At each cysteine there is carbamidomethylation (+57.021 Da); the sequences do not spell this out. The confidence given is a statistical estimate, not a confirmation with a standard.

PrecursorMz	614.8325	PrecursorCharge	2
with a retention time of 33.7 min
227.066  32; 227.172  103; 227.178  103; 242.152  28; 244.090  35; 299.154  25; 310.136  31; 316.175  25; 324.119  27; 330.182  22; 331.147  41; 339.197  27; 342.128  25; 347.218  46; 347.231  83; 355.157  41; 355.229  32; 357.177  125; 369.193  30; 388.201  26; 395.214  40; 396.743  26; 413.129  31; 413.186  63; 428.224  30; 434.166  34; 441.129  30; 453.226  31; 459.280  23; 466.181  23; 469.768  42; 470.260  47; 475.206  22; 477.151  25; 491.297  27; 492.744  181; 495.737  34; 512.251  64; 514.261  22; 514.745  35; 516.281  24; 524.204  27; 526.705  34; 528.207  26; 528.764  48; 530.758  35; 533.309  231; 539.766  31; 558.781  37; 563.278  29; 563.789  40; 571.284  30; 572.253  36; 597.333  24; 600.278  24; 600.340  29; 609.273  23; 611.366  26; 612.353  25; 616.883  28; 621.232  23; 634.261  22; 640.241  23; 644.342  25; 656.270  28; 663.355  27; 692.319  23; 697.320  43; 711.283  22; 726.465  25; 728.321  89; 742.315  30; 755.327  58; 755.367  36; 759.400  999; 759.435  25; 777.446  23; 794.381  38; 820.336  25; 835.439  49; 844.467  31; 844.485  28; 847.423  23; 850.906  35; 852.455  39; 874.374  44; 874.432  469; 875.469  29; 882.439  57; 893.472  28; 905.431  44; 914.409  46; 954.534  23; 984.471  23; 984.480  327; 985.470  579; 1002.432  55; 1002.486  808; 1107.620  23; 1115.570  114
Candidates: {"LLQDPEWVTK": 0.99}
PTMs: none; Elemental formula: C57H89N13O17; Mass error: +0.4 ppm; Backbone bonds with an ion: 6 of 9; Protein: Old yellow enzyme (OYE)-family NADH:flavin oxidoreductase (CCNA_02213, A0A0H3C8H7); Residues: 333-342; Species: Caulobacter vibrioides; Precursor neutral mass: 1227.650 Da; Specificity: one end was not made by the enzyme; Order taken from the database: P5-E6, V8-K10
Ion assignments:
mz,ion
347.231,y3
533.309,y4
759.400,y6
874.432,y7
1002.486,y8
1115.570,y9
227.178,b2
355.229,b3
470.260,b4
882.439,b7
516.281,y4-NH3
644.342,y5-H2O
984.480,y8-H2O
985.470,y8-NH3
492.744,y8-H2O++
453.226,b4-NH3
242.152,int LQ
244.090,int QD
324.119,int DPE-H2O
342.128,int DPE
357.177,int LQD
512.251,int PEWV
528.207,int DPEW

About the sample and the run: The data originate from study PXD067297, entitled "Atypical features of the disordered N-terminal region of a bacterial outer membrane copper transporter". The biological material was derived from Caulobacter vibrioides NA1000. Experimental condition: strain: NA1000; medium: PYE. Protein digestion was performed with trypsin. Instrument | timsTOF Pro.